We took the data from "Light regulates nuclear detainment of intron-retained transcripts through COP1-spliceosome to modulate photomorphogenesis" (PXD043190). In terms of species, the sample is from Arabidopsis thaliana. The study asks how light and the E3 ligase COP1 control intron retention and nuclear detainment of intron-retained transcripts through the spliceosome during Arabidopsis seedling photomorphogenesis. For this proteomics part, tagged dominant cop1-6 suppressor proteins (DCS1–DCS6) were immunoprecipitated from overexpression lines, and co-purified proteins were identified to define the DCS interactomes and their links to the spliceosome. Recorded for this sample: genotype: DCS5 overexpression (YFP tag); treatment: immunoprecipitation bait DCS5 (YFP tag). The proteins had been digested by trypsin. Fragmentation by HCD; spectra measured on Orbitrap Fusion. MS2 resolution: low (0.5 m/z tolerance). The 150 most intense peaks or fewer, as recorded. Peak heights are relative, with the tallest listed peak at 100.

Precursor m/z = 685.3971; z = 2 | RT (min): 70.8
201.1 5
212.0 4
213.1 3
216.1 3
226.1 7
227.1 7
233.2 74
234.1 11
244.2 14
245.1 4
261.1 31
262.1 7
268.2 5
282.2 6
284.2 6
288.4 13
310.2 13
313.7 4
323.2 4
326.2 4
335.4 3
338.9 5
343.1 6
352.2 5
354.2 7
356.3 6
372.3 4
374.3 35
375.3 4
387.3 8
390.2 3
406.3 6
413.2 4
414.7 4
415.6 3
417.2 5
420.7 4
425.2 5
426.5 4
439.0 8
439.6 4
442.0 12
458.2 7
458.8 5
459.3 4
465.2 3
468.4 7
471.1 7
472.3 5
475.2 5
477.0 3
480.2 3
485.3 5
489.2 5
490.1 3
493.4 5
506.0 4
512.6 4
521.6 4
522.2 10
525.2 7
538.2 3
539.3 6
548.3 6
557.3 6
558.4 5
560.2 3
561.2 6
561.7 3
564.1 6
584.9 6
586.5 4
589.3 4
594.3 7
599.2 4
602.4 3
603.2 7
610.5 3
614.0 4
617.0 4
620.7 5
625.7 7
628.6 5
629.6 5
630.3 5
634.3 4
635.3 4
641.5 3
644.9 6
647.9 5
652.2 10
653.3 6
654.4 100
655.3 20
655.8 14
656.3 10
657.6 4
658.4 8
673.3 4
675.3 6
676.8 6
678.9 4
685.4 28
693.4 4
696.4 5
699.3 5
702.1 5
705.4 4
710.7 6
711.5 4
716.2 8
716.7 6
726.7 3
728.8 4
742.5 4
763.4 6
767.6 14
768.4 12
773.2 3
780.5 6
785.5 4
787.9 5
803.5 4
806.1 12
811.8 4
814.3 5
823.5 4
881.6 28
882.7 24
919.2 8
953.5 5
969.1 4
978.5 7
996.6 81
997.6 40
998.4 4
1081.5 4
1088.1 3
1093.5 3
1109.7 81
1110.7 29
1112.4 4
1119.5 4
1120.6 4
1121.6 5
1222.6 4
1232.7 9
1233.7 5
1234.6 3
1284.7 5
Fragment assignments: 288.4 y2 +LR | 387.3 y3 +V | 654.4 y6 +PVA | 767.6 y7 +L | 881.6 y8 +N | 996.6 y9 +D | 1109.7 y10 +L | 261.1 b2 +M(+15.99)I | 374.3 b3 +L | 489.2 b4 +D | 233.2 a2 | 375.3 b3 13C | 655.3 y6 13C | 997.6 y9 13C | 1110.7 y10 13C
Putative peptide: M(+15.99)ILDNLPVAVLR
Estimated probability: 99%
Calculated mass: 1368.7799 Da
Share of listed intensity explained: 42%
Cleavages seen: 7 of 11
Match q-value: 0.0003
Precursor neutral mass: 1368.780 Da
Specificity: one end was not made by the enzyme